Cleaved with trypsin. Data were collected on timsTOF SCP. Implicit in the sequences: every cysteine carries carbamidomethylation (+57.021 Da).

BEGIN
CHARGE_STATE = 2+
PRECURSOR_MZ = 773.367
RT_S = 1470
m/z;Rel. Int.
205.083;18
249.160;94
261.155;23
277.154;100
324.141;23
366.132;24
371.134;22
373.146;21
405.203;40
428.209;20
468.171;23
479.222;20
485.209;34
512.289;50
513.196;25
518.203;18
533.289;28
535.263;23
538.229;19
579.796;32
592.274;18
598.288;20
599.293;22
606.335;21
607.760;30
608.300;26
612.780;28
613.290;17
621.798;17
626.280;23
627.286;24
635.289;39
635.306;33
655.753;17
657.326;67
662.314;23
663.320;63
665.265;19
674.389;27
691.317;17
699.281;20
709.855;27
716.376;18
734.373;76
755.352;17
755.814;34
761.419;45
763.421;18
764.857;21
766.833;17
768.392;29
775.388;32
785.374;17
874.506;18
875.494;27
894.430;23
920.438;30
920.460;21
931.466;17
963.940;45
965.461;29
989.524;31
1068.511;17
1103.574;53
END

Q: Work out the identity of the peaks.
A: 205.083 = y2, 405.203 = y4, 533.289 = y5, 734.373 = y7, 920.438 = y8, 635.289 = y11(2+), 277.154 = b2, 479.222 = b4, 626.280 = b5, 621.798 = b10(2+), 612.780 = b10-18(2+), 613.290 = b10-17(2+), 662.314 = b11-18(2+), 691.317 = b12-17(2+), 249.160 = a2, 598.288 = a5, 764.857 = prec-17(2+), 366.132 = internal-YSD, 513.196 = internal-YSDF

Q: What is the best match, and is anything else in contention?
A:
1) IYSDFWSNKTVGE 0.99

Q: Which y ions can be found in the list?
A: y2, y4, y5, y7, y8 and y11.